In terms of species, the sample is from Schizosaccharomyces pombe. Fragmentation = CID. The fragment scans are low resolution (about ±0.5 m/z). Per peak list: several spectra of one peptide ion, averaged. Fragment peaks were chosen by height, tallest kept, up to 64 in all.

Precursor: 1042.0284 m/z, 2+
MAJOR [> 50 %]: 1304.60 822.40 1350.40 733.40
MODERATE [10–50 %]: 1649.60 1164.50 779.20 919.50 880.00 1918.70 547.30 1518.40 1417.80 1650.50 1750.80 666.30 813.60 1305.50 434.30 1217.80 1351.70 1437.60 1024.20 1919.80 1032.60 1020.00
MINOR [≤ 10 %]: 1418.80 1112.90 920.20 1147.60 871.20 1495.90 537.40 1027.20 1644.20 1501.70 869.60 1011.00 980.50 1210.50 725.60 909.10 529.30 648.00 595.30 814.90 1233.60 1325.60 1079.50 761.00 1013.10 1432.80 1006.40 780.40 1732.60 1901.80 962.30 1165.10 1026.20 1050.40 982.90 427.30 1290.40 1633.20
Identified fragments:
m/z 434.30: y3 +TWK
m/z 547.30: y4 +L
m/z 733.40: y6 +SV
m/z 919.50: y7 +W
m/z 1032.60: y8 +L
m/z 1217.80: y10 +NA
m/z 1304.60: y11 +S
m/z 1417.80: y12 +I
m/z 822.40: y14++ +PE
m/z 880.00: y15++ +D
m/z 537.40: b5
m/z 666.30: b6 +E
m/z 779.20: b7 +I
m/z 980.50: b9 +SN
m/z 1164.50: b11 +AL
m/z 1437.60: b13 +WS
m/z 1649.60: b15 +VL
m/z 1750.80: b16 +T
m/z 529.30: y4-H2O
m/z 813.60: y14-H2O++
m/z 962.30: b9-H2O
m/z 1147.60: b11-NH3
m/z 1305.50: y11 13C
m/z 1418.80: y12 13C
m/z 1650.50: b15 13C
Rank 1: Q(pyro)NVDPEISNALWSVLTWK [high]
Modified residues: cyclisation to pyroglutamate on Q1
Molecular formula: C96H143N23O29
Intensity explained: 68%
Cleavages seen: 14 of 17
Protein: Reticulon-like protein 1 (rtn1, P53694)
Residues: 117-134
Taxon: Schizosaccharomyces pombe
Order taken from the database: Q1-V3, W17-K18